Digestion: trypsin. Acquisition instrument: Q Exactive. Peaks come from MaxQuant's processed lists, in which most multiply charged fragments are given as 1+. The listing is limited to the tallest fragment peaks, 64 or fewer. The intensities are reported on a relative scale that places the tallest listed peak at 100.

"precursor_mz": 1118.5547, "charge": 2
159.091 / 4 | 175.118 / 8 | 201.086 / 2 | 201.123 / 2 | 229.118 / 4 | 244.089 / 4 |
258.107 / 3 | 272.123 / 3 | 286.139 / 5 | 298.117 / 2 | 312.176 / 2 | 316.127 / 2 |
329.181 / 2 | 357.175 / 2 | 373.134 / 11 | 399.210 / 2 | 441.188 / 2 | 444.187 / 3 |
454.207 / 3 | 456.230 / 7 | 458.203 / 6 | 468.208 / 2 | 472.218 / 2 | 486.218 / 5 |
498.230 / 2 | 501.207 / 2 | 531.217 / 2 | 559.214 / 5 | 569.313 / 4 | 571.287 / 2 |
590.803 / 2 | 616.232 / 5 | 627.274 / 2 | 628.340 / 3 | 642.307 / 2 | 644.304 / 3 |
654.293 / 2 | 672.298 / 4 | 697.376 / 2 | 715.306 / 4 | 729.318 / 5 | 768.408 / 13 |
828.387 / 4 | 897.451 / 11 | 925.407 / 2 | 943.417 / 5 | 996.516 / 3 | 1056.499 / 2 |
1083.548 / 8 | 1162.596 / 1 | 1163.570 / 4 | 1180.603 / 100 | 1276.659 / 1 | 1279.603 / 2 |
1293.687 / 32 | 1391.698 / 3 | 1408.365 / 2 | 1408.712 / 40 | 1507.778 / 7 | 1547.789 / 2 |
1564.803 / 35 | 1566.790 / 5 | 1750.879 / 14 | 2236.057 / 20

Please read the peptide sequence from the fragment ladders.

The 2+ precursor at m/z 1118.5547 corresponds to a neutral mass of 2235.095 Da.

y fragments, read from the C-terminus, starting with one water and one proton (19.018):
y1 175.118: +156.100 = R
y2 312.176: +137.058 = H
y3 399.210: +87.034 = S
y4 456.230: +57.020 = G
y5 569.313: +113.083 = L/I
y6 697.376: +128.063 = Q
y7 768.408: +71.032 = A
y8 897.451: +129.043 = E
y9 996.516: +99.065 = V
y10 1083.548: +87.032 = S
y11 1180.603: +97.055 = P
y12 1293.687: +113.084 = L/I
y13 1408.712: +115.025 = D
y14 1507.778: +99.066 = V
y15 1564.803: +57.025 = G
y16 1750.879: +186.076 = W
Gap from the last y ion to MH+: 485.22 = an unassigned stretch

Take a proton (1.007) as the start and read the b series from the N-terminus:
b2 229.118: +228.111 = perhaps D + L/I, or E + V, or M + P (order unknown)
b3 286.139: +57.021 = G
b4 357.175: +71.036 = A
b5 486.218: +129.043 = E
b6 672.298: +186.080 = W
b7 729.318: +57.020 = G
b8 828.387: +99.069 = V
b9 943.417: +115.030 = D
b10 1056.499: +113.082 = L/I

Reading, N- to C-terminus: (228.111 Da)GAEWGVDLPSVEAQLGSHR (unresolved stretches are given as masses). L is written for L/I.

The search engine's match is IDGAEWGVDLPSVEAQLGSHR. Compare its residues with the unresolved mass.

The gap of 228.111 is ID, calculated 228.111.
Its calculated mass is 2235.092 Da, and the precursor gives 2235.095.

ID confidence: 0.99
Fragment annotation: 159.091 (immonium W); 175.118 (y1+); 201.086 (internal AE); 201.123 (a2+); 229.118 (b2+); 258.107 (internal GAE); 272.123 (internal GVD); 286.139 (b3+); 298.117 (internal EW-H2O); 312.176 (y2+); 316.127 (internal EW); 329.181 (a4+); 357.175 (b4+); 373.134 (internal DGAE); 399.210 (y3+); 444.187 (internal GAEW); 456.230 (y4+); 458.203 (internal WGVD); 468.208 (b5-H2O+); 472.218 (internal EWGV); 486.218 (b5+); 569.313 (y5+); 590.803 (y11++); 644.304 (a6+); 672.298 (b6+); 697.376 (y6+); 729.318 (b7+); 768.408 (y7+); 828.387 (b8+); 897.451 (y8+); 925.407 (b9-H2O+); 943.417 (b9+); 996.516 (y9+); 1056.499 (b10+); 1083.548 (y10+); 1162.596 (y11-H2O+); 1163.570 (y11-NH3+); 1180.603 (y11+); 1276.659 (y12-NH3+); 1293.687 (y12+); 1391.698 (y13-NH3+); 1408.712 (y13+); 1507.778 (y14+); 1547.789 (y15-NH3+); 1564.803 (y15+); 1750.879 (y16+)